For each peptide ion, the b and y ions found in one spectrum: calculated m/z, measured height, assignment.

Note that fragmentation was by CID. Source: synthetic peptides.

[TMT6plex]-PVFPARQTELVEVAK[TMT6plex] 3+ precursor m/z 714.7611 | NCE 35
(376.276,29) y1+|(426.291,18) b2+|(447.313,46) y2+
(449.279,11) b6++|(513.308,6) b7++|(546.381,57) y3+
(573.360,31) b3+|(623.366,2) y9++|(628.353,59) b9++
(670.413,2) b4+|(675.424,54) y4+|(684.896,55) b10++
(701.417,15) y10++|(734.430,55) b11++|(741.450,5) b5+
(774.492,19) y5+|(785.462,34) y12++|(798.951,100) b12++
(848.485,55) b13++|(858.996,33) y13++|(884.004,26) b14++
(887.576,22) y6+|(897.551,2) b6+|(908.530,13) y14++
(1016.619,1) y7+|(1117.667,3) y8+|(1245.725,3) y9+
(1255.700,3) b9+|(1368.784,3) b10+|(1467.852,3) b11+
(1596.895,2) b12+|(1695.963,2) b13+

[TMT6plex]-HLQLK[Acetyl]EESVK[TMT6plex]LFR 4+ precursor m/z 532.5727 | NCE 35
(175.119,2) y1+|(240.660,2) b2++|(304.690,51) b3++
(322.187,4) y2+|(361.232,9) b4++|(367.229,29) b1+
(369.896,1) y7+++|(396.768,7) y4++|(412.898,2) b8+++
(435.271,3) y3+|(446.284,22) b5++|(469.612,14) y9+++
(480.313,25) b2+|(489.819,38) y6++|(507.306,28) y10+++
(510.806,15) b6++|(549.993,3) y11+++|(554.340,54) y7++
(565.006,4) b10+++|(575.327,3) b7++|(587.687,15) y12+++
(602.701,2) b11+++|(608.372,24) b3+|(618.843,87) b8++
(651.724,1) b12+++|(703.914,95) y9++|(721.456,15) b4+
(760.456,100) y10++|(824.485,5) y11++|(891.561,2) b5+

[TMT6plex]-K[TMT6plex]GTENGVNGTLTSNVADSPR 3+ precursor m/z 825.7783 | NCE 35
(272.172,4) y2+|(294.218,1) b1++|(359.204,42) y3+
(373.252,2) b3++|(437.774,12) b4++|(473.733,5) y9++
(474.231,5) y4+|(494.795,10) b5++|(523.306,46) b6++
(530.275,1) y10++|(545.268,14) y5+|(572.840,32) b7++
(587.428,5) b1+|(609.310,2) y12++|(629.861,57) b8++
(644.336,9) y6+|(658.372,18) b9++|(666.331,3) y13++
(708.896,56) b10++|(715.865,2) y14++|(744.376,3) y15++
(745.497,4) b3+|(758.379,12) y7+|(765.438,40) b11++
(815.962,10) b12++|(845.411,26) y8+|(859.478,8) b13++
(865.919,2) y17++|(874.540,6) b4+|(916.499,19) b14++
(944.953,2) y19++|(946.459,47) y9+|(966.034,12) b15++
(988.583,5) b5+|(1001.552,10) b16++|(1045.604,7) b6+
(1059.066,39) b17++|(1059.543,100) y10+|(1102.582,11) b18++
(1144.673,13) b7+|(1151.108,12) b19++|(1160.591,47) y11+
(1217.612,19) y12+|(1258.716,3) b8+|(1315.737,3) b9+
(1331.655,18) y13+|(1416.785,2) b10+|(1430.723,2) y14+
(1487.745,3) y15+|(1529.869,1) b11+|(1601.788,3) y16+

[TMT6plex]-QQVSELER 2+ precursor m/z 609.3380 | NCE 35
(175.119,11) y1+|(304.162,3) y2+|(358.229,29) b1+
(417.246,54) y3+|(486.287,35) b2+|(546.288,4) y4+
(585.356,40) b3+|(633.320,21) y5+|(672.388,21) b4+
(732.389,20) y6+|(801.430,100) b5+|(860.447,36) y7+
(914.514,40) b6+|(1043.557,64) b7+

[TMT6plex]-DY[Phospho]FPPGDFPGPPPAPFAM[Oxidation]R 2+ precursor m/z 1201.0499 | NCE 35
(345.197,4) b1+|(393.191,1) y3+|(588.227,6) b2+
(637.313,8) y5+|(708.350,7) y6+|(735.295,34) b3+
(736.853,2) y14++|(805.403,2) y7+|(832.348,6) b4+
(833.906,3) y16++|(902.455,5) y8+|(907.440,1) y17++
(986.422,6) b6+|(999.508,18) y9+|(1056.530,6) y10+
(1101.449,100) b7+|(1153.582,55) y11+|(1248.518,19) b8+
(1300.651,54) y12+|(1345.570,3) b9+|(1402.592,15) b10+
(1415.678,1) y13+|(1472.699,3) y14+|(1499.645,4) b11+
(1569.752,4) y15+|(1666.805,16) y16+|(1764.787,8) b14+
(1813.873,2) y17+

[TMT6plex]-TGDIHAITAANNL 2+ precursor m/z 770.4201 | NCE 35
(360.188,2) y3+|(412.727,12) b6++|(431.225,3) y4+
(469.269,11) b7++|(502.262,4) y5+|(503.266,26) b3+
(519.793,9) b8++|(555.311,12) b9++|(576.804,1) y11++
(590.830,28) b10++|(603.310,10) y6+|(616.350,7) b4+
(647.851,30) b11++|(704.873,100) b12++|(716.394,5) y7+
(753.409,29) b5+|(824.446,18) b6+|(924.490,4) y9+
(937.530,44) b7+|(1037.574,9) y10+|(1038.578,14) b8+
(1109.615,11) b9+|(1180.652,10) b10+

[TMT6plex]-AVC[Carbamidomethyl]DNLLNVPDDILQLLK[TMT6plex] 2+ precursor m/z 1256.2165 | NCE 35
(376.276,9) y1+|(489.360,9) y2+|(560.306,4) b3+
(602.444,13) y3+|(675.333,35) b4+|(730.502,13) y4+
(789.376,17) b5+|(843.586,9) y5+|(902.460,17) b6+
(956.671,22) y6+|(1015.544,26) b7+|(1071.698,26) y7+
(1106.116,4) y17++|(1129.587,43) b8+|(1228.656,87) b9+
(1283.777,100) y9+|(1382.846,17) y10+|(1440.735,17) b11+
(1496.889,22) y11+|(1555.762,17) b12+|(1609.973,17) y12+
(1668.846,4) b13+|(1781.931,9) b14+|(1837.100,17) y14+
(1909.989,9) b15+